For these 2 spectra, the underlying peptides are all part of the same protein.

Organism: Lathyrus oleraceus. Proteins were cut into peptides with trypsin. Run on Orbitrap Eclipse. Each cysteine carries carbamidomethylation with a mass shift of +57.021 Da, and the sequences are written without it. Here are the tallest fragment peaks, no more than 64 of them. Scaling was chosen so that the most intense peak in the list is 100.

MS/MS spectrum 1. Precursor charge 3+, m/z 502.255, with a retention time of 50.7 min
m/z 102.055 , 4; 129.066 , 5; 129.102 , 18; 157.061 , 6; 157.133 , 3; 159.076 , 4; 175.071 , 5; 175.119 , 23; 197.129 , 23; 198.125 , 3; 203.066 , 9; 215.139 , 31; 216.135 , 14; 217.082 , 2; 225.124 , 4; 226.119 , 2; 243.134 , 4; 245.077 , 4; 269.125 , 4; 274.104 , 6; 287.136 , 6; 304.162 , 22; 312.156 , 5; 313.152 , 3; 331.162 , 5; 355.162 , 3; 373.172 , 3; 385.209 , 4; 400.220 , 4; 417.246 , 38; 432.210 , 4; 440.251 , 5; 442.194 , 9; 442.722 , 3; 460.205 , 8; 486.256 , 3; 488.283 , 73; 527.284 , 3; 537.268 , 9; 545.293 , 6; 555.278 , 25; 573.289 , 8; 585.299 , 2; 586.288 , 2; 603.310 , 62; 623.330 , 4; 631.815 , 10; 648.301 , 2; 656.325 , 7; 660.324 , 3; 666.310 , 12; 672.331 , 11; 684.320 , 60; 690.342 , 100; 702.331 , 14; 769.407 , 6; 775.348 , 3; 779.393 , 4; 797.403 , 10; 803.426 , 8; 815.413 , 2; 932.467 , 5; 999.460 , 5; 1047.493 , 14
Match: EISKDEISDALER
Estimated confidence: firm
Alternative assignments: none close
Peak assignments: a1 102.055 | int SD-CO 175.071 | y1 175.119 | int SK-H2O 198.125 | int SD 203.066 | a2 215.139 | int SK 216.135 | int DE-CO 217.082 | b2-H2O 225.124 | b2 243.134 | int DE 245.077 | int SDA 274.104 | y2-NH3 287.136 | y2 304.162 | b3-H2O 312.156 | int SKD-H2O 313.152 | int SKD 331.162 | int KDE-H2O 355.162 | int KDE 373.172 | y3-NH3 400.220 | y3 417.246 | b4-H2O 440.251 | b8-H2O++ 442.722 | int SKDE 460.205 | int KDEI 486.256 | y4 488.283 | a5 545.293 | b5-H2O 555.278 | b5 573.289 | y5-H2O 585.299 | y5-NH3 586.288 | y5 603.310 | y11++ 631.815 | y6-H2O 672.331 | b6-H2O 684.320 | y6 690.342 | b6 702.331 | b7-H2O 797.403 | y7 803.426 | b7 815.413 | y8 932.467 | b9-H2O 999.460 | y9 1047.493

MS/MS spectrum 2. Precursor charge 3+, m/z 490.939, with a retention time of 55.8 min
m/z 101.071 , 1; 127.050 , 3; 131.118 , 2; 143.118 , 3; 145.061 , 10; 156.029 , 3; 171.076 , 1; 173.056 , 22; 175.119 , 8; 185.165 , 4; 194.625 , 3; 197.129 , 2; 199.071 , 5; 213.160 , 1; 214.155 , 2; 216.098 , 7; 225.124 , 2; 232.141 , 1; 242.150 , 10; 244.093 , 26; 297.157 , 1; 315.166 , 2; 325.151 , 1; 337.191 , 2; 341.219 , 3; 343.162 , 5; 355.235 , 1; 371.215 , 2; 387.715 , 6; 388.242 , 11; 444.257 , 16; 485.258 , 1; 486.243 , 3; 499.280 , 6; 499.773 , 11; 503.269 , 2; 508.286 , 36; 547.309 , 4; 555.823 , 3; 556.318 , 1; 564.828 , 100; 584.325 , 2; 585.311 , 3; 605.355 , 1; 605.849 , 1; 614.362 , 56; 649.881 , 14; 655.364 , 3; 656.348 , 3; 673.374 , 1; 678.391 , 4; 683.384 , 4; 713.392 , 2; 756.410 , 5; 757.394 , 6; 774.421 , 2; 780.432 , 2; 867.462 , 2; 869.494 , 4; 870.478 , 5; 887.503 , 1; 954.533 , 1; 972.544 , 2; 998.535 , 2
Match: DGAVLQLTAVDGRR
Estimated confidence: firm
Alternative assignments: none close
Peak assignments: Imm-Q 101.071 | a2 145.061 | b2 173.056 | y1 175.119 | int VL-CO 185.165 | y3++ 194.625 | int VL 213.160 | int LQ-CO 214.155 | a3 216.098 | int LQ 242.150 | b3 244.093 | a4 315.166 | b4-H2O 325.151 | y6++ 337.191 | int VLQ 341.219 | b4 343.162 | int LQL 355.235 | y3-NH3 371.215 | y7++ 387.715 | y3 388.242 | y8++ 444.257 | y4-H2O 485.258 | y4-NH3 486.243 | y9-H2O++ 499.280 | y9-NH3++ 499.773 | y4 503.269 | y9++ 508.286 | y10-H2O++ 555.823 | y10-NH3++ 556.318 | y10++ 564.828 | y5-H2O 584.325 | y5-NH3 585.311 | y11-H2O++ 605.355 | y11-NH3++ 605.849 | y11++ 614.362 | y12++ 649.881 | y6-H2O 655.364 | y6-NH3 656.348 | y6 673.374 | y13++ 678.391 | y7-H2O 756.410 | y7-NH3 757.394 | y7 774.421 | b8-H2O 780.432 | y8-H2O 869.494 | y8-NH3 870.478 | y8 887.503 | y9-NH3 998.535

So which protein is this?
AAA+ ATPase domain-containing protein (KIW84_050337, A0A9D5A987, Pisum sativum).

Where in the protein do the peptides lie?
DGAVLQLTAVDGRR (155-168), EISKDEISDALER (486-498).

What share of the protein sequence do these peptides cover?
The covered part amounts to 27 of 713 residues (4%).